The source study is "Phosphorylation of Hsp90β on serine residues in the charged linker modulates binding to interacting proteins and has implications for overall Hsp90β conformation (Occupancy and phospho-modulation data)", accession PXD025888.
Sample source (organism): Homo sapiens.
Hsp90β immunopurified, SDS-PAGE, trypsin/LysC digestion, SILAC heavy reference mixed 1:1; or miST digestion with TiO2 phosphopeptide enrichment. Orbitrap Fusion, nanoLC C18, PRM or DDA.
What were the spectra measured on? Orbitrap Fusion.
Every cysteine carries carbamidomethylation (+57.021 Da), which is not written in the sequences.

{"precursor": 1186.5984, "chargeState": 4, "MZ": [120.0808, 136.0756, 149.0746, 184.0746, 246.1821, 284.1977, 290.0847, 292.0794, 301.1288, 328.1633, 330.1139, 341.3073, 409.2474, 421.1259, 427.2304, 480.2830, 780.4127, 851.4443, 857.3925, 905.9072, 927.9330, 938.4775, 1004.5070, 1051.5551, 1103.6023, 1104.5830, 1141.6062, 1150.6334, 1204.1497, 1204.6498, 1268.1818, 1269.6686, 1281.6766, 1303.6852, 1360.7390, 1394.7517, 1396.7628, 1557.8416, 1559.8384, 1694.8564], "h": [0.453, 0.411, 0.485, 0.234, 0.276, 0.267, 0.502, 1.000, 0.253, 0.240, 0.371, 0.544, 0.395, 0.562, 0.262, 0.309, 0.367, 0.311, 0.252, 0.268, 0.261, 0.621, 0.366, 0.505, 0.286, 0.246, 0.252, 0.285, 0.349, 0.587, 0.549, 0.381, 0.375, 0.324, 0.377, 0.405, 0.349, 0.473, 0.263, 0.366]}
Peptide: unidentified
Observed mass: 4742.364 Da